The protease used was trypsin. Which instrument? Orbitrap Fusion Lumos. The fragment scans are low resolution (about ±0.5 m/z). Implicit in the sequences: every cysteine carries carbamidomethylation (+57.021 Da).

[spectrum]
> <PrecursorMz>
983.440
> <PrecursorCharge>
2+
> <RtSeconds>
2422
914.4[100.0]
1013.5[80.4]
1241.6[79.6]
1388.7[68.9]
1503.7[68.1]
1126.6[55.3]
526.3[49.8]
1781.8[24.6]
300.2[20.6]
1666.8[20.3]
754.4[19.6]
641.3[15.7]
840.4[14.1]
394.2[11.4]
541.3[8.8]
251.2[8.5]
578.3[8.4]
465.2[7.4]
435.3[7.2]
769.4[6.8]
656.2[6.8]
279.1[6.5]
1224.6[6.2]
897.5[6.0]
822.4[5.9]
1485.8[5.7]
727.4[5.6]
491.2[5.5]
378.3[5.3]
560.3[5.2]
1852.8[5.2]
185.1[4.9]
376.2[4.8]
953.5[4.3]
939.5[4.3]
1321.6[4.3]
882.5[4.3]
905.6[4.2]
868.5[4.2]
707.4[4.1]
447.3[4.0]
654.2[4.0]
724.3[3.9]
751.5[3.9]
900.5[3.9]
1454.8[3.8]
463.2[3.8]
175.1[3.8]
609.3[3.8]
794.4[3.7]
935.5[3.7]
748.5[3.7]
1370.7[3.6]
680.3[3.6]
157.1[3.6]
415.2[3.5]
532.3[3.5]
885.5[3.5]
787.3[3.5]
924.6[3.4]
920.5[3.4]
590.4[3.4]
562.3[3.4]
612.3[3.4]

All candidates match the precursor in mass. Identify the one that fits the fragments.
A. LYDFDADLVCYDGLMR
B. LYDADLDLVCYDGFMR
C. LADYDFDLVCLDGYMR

Option: C; peptide: LADYDFDLVCLDGYMR. Match counts for b and y ions: 10 for A, 6 for B and 19 for C.

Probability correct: 0.99
Identified fragments: 175.1 y1; 526.3 y4; 641.3 y5; 754.4 y6; 914.4 y7; 1013.5 y8; 1126.6 y9; 1241.6 y10; 1388.7 y11; 1503.7 y12; 1666.8 y13; 1781.8 y14; 1852.8 y15; 185.1 b2; 300.2 b3; 463.2 b4; 578.3 b5; 840.4 b7; 953.5 b8; 897.5 y7-NH3; 1224.6 y10-NH3; 612.3 y10-H2O²⁺; 1370.7 y11-H2O; 1485.8 y12-H2O; 882.5 y14-H2O²⁺; 560.3 b5-H2O; 707.4 b6-H2O; 822.4 b7-H2O; 935.5 b8-H2O; 435.3 a4